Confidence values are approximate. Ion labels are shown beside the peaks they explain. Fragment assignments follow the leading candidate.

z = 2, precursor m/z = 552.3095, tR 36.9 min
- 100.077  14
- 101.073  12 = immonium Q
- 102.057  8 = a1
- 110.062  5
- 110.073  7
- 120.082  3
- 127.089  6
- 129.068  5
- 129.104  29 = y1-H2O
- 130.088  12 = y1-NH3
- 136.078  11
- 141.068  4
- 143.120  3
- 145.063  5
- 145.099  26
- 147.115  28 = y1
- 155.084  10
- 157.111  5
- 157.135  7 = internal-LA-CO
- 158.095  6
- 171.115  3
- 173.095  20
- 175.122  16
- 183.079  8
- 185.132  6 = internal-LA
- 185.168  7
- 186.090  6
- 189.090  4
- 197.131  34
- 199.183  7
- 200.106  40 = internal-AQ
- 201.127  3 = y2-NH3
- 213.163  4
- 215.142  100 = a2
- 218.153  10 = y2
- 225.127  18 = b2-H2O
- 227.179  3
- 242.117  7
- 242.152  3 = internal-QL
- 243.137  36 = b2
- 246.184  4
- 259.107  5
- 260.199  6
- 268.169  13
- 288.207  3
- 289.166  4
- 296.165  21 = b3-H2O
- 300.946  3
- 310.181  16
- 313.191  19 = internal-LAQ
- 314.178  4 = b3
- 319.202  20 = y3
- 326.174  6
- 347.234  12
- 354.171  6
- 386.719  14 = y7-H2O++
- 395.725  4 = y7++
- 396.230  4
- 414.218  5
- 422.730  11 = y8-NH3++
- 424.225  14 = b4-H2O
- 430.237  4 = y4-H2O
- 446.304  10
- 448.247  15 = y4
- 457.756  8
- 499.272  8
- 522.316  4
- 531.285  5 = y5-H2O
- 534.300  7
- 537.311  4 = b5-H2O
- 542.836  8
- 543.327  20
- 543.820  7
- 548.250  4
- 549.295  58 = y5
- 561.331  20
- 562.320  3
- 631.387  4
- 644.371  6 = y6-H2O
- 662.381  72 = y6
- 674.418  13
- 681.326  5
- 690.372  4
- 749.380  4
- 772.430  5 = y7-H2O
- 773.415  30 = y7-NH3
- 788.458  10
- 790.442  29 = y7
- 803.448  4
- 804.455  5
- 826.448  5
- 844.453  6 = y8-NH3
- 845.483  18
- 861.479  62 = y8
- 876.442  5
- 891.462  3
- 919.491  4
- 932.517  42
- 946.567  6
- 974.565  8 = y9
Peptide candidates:
* ELAQLTETAK - secure, 99%
Mods: none
Elemental formula: C47H82N12O18
Calculated monoisotopic mass: 1102.5870 Da
Bond coverage: 9 of 9
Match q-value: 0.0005
Taxon: Carnobacterium maltaromaticum
Neutral mass: 1102.604 Da
Order not shown by the fragments: none
Further peaks fit a co-eluting peptide: ATSGNIDVTVK, 2+, precursor 552.81. Ions: 173.10 = b2, 246.18 = y2, 347.23 = y3, 446.30 = y4, 561.33 = y5, 674.42 = y6, 788.46 = y7, 845.48 = y8, 932.52 = y9

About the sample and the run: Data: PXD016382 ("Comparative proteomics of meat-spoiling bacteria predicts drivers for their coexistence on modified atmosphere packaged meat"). Sample conditions: material: bacterial cells; medium: meat simulation medium; time: exponential growth phase. Digestion: trypsin. Note that the data were acquired on Q Exactive HF-X with HCD fragmentation.